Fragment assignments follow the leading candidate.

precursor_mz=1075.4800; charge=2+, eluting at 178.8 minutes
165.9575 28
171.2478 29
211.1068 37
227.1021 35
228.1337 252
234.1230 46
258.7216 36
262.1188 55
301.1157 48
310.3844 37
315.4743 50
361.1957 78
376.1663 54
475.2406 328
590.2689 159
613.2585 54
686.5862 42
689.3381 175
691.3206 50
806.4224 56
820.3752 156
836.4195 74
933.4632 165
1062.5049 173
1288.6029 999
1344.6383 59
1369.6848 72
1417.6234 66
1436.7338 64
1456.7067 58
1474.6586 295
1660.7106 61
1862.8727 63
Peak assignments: 361.1957: y2 | 475.2406: y3 | 590.2689: y4 | 689.3381: y5 | 820.3752: y6 | 933.4632: y7 | 1062.5049: y8 | 1288.6029: y10 | 1417.6234: y11 | 1474.6586: y12 | 1660.7106: y14 | 228.1337: b2 | 211.1068: b2-NH3 | 227.1021: internal EP | 234.1230: internal NF-CO | 262.1188: internal NF
Possible sequences: {"LNFN[+0.9840]GEGEPEELMVDNWR": "highly likely, 95%"}
Molecular formula: C93H136N24O33S
Calculated monoisotopic mass: 2148.9422 Da
Protein match: Carbonic anhydrase 2 (CA2, P00918)
Location: 228-245
Species: Homo sapiens
Neutral mass: 2148.945 Da

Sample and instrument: The sample comes from Homo sapiens. Digestion protease: trypsin. Fragmentation | HCD.